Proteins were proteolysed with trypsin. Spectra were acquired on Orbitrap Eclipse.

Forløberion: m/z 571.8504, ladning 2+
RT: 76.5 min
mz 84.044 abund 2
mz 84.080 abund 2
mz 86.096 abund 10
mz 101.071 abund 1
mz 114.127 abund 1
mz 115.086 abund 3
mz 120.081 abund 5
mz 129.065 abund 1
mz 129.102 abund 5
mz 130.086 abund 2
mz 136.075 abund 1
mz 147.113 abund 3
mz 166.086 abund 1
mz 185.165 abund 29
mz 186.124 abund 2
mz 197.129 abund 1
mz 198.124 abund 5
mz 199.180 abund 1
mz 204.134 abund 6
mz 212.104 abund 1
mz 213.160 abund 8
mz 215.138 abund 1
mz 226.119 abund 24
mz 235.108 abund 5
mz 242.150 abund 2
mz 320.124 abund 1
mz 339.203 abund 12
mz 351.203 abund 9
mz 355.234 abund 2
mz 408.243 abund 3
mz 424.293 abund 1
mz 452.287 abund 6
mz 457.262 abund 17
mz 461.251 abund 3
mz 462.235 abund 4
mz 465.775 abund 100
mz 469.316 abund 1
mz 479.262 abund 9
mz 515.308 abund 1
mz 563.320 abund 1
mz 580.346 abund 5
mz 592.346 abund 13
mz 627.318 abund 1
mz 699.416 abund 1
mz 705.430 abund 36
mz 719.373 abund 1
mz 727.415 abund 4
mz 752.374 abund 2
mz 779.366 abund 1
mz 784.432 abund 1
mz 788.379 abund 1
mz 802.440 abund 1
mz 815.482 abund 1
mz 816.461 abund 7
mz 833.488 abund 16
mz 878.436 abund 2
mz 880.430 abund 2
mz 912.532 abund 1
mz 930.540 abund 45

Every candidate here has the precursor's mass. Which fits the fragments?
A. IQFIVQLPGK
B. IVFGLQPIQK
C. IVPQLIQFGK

Choice C, IVPQLIQFGK.

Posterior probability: 0.99
What each peak is: Q-NH3 immonium (84.044) | K-NH3 immonium (84.080) | L/I immonium (86.096) | Q immonium (101.071) | F immonium (120.081) | y(1)-H2O (129.102) | y(1)-NH3 (130.086) | y(1) (147.113) | a(2) (185.165) | y(2)-H2O (186.124) | internal-VP (197.129) | internal-PQ-CO (198.124) | y(2) (204.134) | b(2) (213.160) | internal-PQ (226.119) | internal-QL (242.150) | internal-PQL (339.203) | y(3) (351.203) | internal-QLI (355.234) | internal-PQLI (452.287) | y(8)-NH3(2+) (457.262) | y(4)-H2O (461.251) | y(4)-NH3 (462.235) | y(8)(2+) (465.775) | y(4) (479.262) | y(9)(2+) (515.308) | internal-PQLIQ (580.346) | y(5) (592.346) | y(6) (705.430) | internal-PQLIQF (727.415) | y(7)-NH3 (816.461) | y(7) (833.488) | y(8) (930.540)